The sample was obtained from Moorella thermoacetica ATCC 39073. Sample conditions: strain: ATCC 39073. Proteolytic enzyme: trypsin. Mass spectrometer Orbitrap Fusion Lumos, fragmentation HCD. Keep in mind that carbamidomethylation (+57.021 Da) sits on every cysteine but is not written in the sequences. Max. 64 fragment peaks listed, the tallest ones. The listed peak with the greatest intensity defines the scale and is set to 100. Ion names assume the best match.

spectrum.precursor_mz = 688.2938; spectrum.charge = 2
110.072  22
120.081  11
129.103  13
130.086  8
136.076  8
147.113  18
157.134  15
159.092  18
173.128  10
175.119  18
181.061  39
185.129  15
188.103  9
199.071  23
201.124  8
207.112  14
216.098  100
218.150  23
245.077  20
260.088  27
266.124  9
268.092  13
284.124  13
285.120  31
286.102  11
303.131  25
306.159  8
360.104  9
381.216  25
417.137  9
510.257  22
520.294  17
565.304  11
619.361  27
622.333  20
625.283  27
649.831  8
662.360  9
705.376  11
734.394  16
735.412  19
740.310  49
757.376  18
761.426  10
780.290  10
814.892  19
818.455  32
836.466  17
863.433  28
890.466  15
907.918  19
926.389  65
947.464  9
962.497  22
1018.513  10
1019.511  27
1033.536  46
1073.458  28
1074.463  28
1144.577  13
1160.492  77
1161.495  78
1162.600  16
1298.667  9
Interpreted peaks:
216.10 → b2
1161.50 → y9 M+1
1160.49 → y9
926.39 → y7
740.31 → y6
285.12 → b3-H2O
1074.46 → y8 M+1
1073.46 → y8
625.28 → y5
303.13 → b3
381.22 → y3
199.07 → b2-NH3
218.15 → y2
510.26 → y4
245.08 → internal DE
159.09 → Imm-W
147.11 → y1
129.10 → y1-H2O
120.08 → Imm-F
286.10 → b3-NH3
360.10 → internal DDE
188.10 → a2
130.09 → y1-NH3
136.08 → Imm-Y
201.12 → y2-NH3
Hits: {"SQSFWDDEYAK": "almost certain"}
PTMs: none | Elemental formula: C62H82N14O22 | Matched intensity: 52% | Bond coverage: 9 of 10 | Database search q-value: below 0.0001 | Observed mass: 1374.573 Da
Likely co-fragmented peptide: IAATHAGLTVGEDGASHQAVEDVTLMR/4 at m/z 688.10, with y1 175.12, b2 185.13, y2 306.16, y4 520.29, y5 619.36, b7 622.33, b8 735.41, b9 836.47, y7 863.43, y8 962.50, y9 1033.54